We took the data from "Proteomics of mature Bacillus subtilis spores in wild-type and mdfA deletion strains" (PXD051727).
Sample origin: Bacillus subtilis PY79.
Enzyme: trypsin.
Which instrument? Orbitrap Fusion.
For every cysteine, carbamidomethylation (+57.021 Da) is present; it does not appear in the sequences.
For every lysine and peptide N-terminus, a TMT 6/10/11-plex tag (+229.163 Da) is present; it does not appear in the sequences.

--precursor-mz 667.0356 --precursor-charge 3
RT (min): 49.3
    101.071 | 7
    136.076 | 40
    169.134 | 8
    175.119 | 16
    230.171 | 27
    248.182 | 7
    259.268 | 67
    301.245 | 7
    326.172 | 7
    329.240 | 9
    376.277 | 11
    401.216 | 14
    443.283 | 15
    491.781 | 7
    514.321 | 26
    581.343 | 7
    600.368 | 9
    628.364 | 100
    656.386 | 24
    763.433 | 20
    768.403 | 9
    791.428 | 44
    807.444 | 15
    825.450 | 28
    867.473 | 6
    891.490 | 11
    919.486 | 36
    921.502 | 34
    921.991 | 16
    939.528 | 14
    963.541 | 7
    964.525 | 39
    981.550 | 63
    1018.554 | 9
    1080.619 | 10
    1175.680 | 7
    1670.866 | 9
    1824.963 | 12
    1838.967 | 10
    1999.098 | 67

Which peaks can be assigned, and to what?
m/z 101.07: imm Q
m/z 136.08: imm Y
m/z 175.12: y1
m/z 230.17: tag ion
m/z 301.25: a1
m/z 326.17: internal PVE
m/z 329.24: b1
m/z 401.22: y3
m/z 443.28: b3
m/z 514.32: b4
m/z 581.34: internal PVEVR
m/z 600.37: a5
m/z 628.36: b5
m/z 656.39: y5
m/z 763.43: a6
m/z 768.40: y6-NH3
m/z 791.43: b6
m/z 867.47: y7-NH3
m/z 891.49: a7
m/z 919.49: b7
m/z 963.54: y8-H2O
m/z 964.53: y8-NH3
m/z 981.55: y8
m/z 1018.55: b8
m/z 1080.62: y9
m/z 1670.87: y15
m/z 1999.10: precursor

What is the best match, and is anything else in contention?
VGGANYQVPVEVRPER
P(correct): 99%
Could also be: none in contention